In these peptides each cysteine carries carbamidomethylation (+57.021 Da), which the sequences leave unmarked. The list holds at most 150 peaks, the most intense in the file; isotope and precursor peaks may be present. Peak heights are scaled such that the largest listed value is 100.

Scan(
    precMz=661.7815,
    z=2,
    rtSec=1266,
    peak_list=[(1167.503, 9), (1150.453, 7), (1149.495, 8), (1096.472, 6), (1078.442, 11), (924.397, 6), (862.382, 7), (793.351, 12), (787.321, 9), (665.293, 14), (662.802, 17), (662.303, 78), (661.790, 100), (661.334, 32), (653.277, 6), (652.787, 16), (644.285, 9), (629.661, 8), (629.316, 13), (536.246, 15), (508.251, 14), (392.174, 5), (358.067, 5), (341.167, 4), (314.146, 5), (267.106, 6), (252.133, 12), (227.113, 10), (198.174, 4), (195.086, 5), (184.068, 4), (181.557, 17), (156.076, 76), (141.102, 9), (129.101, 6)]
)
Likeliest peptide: (pyro)-QVSTHEQSESAH
Conf.: confident
Modifications: cyclisation to pyroglutamate on the N-terminus
Formula: C53H79N17O23
Error: -3.8 ppm
Explained intensity: 59%
Bond coverage: 7 of 11
Order not fixed by the main ion series: Q1-T4, S8-E9
Interpreted peaks: [(156.08, "y1 +H"), (227.11, "y2 +A"), (314.15, "y3 +S"), (787.32, "y7"), (924.40, "y8 +H"), (536.25, "b5"), (665.29, "b6 +E"), (793.35, "b7 +Q"), (1096.47, "b10 +SES"), (1167.50, "b11 +A"), (862.38, "b8-H2O"), (1078.44, "b10-H2O"), (1149.50, "b11-H2O"), (1150.45, "b11-NH3"), (508.25, "a5"), (652.79, "parent-H2O++"), (653.28, "parent-NH3++"), (661.79, "parent++")]

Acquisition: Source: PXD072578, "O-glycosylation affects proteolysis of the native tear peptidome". The sample was obtained from Homo sapiens. Digestion: none; peptides measured without protease treatment. Acquisition details: instrument Orbitrap Eclipse, fragmentation HCD.